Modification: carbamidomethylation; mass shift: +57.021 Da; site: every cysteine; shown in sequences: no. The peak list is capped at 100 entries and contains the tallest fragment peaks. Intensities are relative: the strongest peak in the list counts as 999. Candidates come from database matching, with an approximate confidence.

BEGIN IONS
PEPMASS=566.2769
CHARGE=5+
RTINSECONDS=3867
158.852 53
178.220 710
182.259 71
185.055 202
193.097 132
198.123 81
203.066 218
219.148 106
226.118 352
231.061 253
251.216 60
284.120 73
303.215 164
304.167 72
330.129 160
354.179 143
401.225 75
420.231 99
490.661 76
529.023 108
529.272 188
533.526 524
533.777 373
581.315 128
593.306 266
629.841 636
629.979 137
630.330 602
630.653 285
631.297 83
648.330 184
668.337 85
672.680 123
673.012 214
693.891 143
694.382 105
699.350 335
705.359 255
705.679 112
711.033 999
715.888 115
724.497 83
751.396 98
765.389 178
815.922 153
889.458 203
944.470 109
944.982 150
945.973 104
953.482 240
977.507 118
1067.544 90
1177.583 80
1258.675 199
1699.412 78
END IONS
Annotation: y17^3 (711.033), y10^2 (629.841), y5-18 (630.330), int. PQ (226.118), y14^3 (593.306), b2 (231.061), y15^2 (953.482), a2 (203.066), y14^2 (889.458), y10 (1258.675), y4-18 (529.272), y5 (648.330), y18^3 (765.389), y2 (303.215), b3 (330.129), y13^2 (815.922), y15-17^2 (944.982), y11^2 (693.891), int. PQQ (354.179), y9^2 (581.315), y7 (977.507), y15-18^2 (944.470), y10^3 (420.231), y12^2 (751.396), y5-17 (631.297), int. PQ-28 (198.123), int. VFG (304.167)
Likeliest peptide: DDVFGYPQQFEDKPALSK[GG]TEDRK, 99%
Modified residues: a diglycine remnant of ubiquitin on K18
Share of listed intensity explained: 57%
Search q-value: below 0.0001
Precursor neutral mass: 2826.348 Da

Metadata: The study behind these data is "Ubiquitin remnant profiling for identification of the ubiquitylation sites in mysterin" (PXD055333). The sample analysed here came from Homo sapiens. Sample conditions: strain: HEK293T; material: cells; extract: K-ε-GG ubiquitin remnant peptide enrichment. The proteins underwent trypsin digestion. Fragmentation: HCD; instrument: Orbitrap Fusion Lumos.